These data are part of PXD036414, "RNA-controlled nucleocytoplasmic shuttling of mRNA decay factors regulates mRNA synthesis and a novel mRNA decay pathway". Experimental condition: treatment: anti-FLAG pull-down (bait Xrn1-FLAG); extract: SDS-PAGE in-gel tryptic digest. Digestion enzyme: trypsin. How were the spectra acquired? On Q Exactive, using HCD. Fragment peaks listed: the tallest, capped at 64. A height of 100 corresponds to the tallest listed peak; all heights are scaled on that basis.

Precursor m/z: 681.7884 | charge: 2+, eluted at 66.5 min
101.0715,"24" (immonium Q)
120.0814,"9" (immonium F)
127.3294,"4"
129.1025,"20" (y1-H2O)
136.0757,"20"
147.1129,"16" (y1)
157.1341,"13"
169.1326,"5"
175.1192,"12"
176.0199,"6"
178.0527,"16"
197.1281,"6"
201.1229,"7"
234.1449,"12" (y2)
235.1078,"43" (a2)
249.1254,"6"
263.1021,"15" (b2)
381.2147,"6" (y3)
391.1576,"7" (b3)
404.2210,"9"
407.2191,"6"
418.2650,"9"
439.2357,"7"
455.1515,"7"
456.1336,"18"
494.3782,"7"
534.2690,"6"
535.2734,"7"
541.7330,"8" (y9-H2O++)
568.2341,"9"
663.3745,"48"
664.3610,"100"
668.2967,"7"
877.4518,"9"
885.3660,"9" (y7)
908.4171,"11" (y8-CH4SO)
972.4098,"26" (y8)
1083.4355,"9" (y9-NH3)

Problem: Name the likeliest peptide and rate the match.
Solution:
  DFQSDM[+15.9949]QNFSK (99%)